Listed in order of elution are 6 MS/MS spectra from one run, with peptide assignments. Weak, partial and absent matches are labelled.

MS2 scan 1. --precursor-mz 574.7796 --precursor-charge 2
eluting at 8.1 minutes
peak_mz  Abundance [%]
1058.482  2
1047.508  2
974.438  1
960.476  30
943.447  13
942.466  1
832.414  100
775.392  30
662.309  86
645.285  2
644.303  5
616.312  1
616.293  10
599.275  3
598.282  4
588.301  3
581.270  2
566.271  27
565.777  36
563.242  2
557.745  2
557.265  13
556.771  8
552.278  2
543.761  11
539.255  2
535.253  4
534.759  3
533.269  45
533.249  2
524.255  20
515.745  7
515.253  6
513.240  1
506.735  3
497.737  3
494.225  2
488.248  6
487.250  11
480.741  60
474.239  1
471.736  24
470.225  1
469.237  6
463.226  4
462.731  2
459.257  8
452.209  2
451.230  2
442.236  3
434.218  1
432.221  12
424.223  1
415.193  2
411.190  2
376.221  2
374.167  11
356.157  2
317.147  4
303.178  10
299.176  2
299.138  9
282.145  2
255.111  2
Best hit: TSQGLETQ[Deamidated]QR
Estimated confidence: 90%
Runners-up: TSQGLETQQ[Deamidated]R, probability 10%
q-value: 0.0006; Precursor neutral mass: 1147.545 Da
Peak assignments (top candidate):
832.414,y7+
662.309,y5+
480.741,y8++
533.269,y4+
565.777,precursor-H2O++
960.476,y8+
775.392,y6+
566.271,precursor-NH3++
471.736,y8-H2O++
524.255,y9++
943.447,y8-NH3+
432.221,y3+
487.250,b5+
374.167,b4+
616.293,b6+
303.178,y2+
299.138,b3-H2O+
459.257,a5+
515.745,y9-NH3++
515.253,y4-H2O+
469.237,b5-H2O+
644.303,y5-H2O+
598.282,b6-H2O+
317.147,b3+
588.301,a6+
1047.508,y9+
415.193,y3-NH3+
356.157,b4-H2O+
645.285,y5-NH3+
470.225,b5-NH3+
942.466,y8-H2O+
974.438,b9+

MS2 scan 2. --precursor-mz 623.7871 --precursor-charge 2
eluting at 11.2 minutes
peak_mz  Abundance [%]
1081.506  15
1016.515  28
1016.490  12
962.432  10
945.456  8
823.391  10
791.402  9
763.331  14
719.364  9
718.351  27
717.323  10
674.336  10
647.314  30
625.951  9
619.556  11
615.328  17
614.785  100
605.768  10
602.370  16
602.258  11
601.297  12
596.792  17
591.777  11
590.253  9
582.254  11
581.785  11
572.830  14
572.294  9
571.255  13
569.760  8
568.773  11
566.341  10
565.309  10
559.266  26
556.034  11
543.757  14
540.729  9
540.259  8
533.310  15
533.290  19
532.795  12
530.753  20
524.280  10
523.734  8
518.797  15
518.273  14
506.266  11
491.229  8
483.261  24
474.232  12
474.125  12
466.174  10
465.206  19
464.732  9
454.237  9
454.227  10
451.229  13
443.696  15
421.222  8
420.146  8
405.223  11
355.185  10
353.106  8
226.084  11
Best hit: EGGGS[Formyl]LAEYHAK
Estimated confidence: 40%
Precursor neutral mass: 1245.560 Da
Peak assignments:
614.785,precursor-H2O++
647.314,y5+
718.351,y6+
559.266,y11++
530.753,y10++
518.273,y4+
226.084,b3-H2O+
582.254,b7-H2O+
464.732,y8-H2O++

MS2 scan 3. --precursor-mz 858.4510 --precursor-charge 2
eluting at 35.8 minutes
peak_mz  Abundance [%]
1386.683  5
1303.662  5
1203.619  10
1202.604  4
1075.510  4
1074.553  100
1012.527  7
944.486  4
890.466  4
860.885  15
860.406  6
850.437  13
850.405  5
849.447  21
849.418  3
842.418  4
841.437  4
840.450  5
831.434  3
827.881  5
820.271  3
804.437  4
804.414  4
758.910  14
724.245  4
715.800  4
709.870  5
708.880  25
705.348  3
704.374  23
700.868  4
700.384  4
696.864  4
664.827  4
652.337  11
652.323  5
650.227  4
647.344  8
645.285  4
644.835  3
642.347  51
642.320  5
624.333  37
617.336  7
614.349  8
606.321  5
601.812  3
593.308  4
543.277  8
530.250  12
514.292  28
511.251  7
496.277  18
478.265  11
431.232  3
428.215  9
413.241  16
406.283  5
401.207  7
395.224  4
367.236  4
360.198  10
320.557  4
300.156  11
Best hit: Q[Deamidated]AVLTQPSSVSGSLGQR
Estimated confidence: 98%
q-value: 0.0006; Precursor neutral mass: 1714.887 Da
Peak assignments:
1074.553,y11+
642.347,b6+
624.333,b6-H2O+
514.292,b5+
708.880,y14++
704.374,y7+
849.447,precursor-H2O++
496.277,b5-H2O+
413.241,b4+
652.337,y13++
300.156,b3+
360.198,y3+
614.349,a6+
617.336,y6+
1012.527,b10+
1303.662,y13+
593.308,y12-NH3++
395.224,b4-H2O+
1202.604,y12+
890.466,y9+
601.812,y12++

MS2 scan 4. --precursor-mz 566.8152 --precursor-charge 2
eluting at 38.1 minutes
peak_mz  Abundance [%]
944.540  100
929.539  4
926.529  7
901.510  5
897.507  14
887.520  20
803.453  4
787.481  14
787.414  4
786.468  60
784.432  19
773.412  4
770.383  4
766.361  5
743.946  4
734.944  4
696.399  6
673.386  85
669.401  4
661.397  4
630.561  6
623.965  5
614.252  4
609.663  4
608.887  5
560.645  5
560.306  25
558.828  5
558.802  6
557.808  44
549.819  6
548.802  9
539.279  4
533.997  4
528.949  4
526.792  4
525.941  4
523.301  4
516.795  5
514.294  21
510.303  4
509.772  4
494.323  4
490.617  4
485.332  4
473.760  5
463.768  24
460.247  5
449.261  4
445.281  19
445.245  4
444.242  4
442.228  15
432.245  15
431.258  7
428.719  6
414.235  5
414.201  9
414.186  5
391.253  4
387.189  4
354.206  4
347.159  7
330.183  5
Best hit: STGTLLN[Deamidated]NAIK
Estimated confidence: 95%
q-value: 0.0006; Precursor neutral mass: 1131.616 Da
Peak assignments:
944.540,y9+
673.386,y6+
786.468,y7+
557.808,precursor-H2O++
560.306,y5+
463.768,y9-H2O++
514.294,y10-H2O++
887.520,y8+
445.281,y4+
442.228,b5-H2O+
432.245,a5+
414.201,LN[Deamidated]NA internal
926.529,y9-H2O+
347.159,b4+
460.247,b5+
523.301,y10++

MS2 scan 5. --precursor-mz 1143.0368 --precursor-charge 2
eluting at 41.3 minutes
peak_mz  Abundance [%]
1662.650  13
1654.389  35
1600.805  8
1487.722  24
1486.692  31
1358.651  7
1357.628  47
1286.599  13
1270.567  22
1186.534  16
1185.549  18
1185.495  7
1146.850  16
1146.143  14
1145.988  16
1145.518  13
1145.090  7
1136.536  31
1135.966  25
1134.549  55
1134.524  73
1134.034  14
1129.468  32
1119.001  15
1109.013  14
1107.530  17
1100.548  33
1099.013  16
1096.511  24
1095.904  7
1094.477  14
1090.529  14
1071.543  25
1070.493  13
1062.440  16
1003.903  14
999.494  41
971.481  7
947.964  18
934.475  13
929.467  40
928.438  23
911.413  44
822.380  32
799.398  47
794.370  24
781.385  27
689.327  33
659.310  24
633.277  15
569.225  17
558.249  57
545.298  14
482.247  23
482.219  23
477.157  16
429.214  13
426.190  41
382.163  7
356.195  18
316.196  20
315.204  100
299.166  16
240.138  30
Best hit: ADGTVNQIEGEATPEN[Deamidated]ITEPAK
Estimated confidence: 35%
Precursor neutral mass: 2284.059 Da
Peak assignments:
315.204,y3+
1134.524,precursor-NH3++
558.249,b6+
799.398,b8+
1357.628,y13+
911.413,b9-NH3+
426.190,b5-H2O+
999.494,y9+
1100.548,y10+
1486.692,y14+
781.385,b8-H2O+
1096.511,b11-H2O+
928.438,b9+
356.195,NQI internal
1185.549,b12+
1107.530,y21++
1099.013,y21-NH3++
1134.034,precursor-H2O++
545.298,y5+
1286.599,b13+

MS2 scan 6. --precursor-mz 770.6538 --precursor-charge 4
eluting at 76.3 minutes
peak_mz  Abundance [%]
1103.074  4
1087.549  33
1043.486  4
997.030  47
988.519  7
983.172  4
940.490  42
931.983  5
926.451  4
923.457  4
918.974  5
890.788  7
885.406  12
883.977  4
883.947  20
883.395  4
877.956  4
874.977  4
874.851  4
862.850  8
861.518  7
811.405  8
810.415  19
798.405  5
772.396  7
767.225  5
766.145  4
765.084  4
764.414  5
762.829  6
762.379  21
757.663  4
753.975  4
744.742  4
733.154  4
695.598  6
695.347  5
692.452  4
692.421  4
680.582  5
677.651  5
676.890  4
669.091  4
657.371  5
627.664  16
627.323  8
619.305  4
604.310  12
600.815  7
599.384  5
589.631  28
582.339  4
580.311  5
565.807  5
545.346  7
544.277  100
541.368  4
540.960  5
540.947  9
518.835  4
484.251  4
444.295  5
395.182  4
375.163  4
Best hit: unknown
Precursor neutral mass: 3078.586 Da

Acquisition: The sample was taken from Bos taurus. The digesting enzyme was trypsin. Instrument | timsTOF Pro.